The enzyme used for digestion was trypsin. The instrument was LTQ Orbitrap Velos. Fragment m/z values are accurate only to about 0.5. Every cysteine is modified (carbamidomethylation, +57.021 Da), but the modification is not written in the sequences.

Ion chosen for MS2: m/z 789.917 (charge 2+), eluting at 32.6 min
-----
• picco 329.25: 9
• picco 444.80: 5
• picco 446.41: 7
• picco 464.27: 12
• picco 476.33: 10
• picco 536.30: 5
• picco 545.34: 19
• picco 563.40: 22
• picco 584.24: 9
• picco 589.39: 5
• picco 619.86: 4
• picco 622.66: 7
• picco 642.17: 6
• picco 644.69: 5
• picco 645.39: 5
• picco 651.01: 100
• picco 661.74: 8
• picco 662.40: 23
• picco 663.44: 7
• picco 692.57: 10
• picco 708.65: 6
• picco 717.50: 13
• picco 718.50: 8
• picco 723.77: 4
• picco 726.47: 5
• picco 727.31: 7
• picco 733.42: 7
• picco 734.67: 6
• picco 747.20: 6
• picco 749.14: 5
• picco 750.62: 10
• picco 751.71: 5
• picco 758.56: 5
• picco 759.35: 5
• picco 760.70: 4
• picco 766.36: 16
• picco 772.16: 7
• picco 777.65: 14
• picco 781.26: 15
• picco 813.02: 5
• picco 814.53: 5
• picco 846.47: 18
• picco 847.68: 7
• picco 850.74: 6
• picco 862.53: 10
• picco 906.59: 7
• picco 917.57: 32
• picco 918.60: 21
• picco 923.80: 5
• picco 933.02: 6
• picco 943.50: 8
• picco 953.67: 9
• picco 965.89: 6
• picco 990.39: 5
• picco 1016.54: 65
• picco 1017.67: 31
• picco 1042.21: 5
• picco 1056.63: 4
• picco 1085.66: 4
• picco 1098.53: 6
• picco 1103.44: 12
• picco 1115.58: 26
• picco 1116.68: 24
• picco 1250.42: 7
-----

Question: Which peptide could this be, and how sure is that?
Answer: YDGKVVAEQLFGPR
Posterior probability: 0.99

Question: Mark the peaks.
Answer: 329.25 is y3, 464.27 is b4, 476.33 is y4, 545.34 is b5-H2O, 563.40 is b5, 589.39 is y5, 645.39 is b6-NH3, 651.01 is y12 2+, 662.40 is b6, 663.44 is b6 M+1, 717.50 is y6, 718.50 is y6 M+1, 733.42 is b7, 781.26 is parent-H2O 2+, 846.47 is y7, 862.53 is b8, 917.57 is y8, 918.60 is y8 M+1, 990.39 is b9, 1016.54 is y9, 1017.67 is y9 M+1, 1085.66 is b10-H2O, 1115.58 is y10

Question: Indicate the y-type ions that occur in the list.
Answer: y3, y4, y5, y6, y7, y8, y9, y10 and y12.

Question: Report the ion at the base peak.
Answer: At m/z 651.01: y12 2+, corresponding to the last 12 residues (GKVVAEQLFGPR), charge 2+.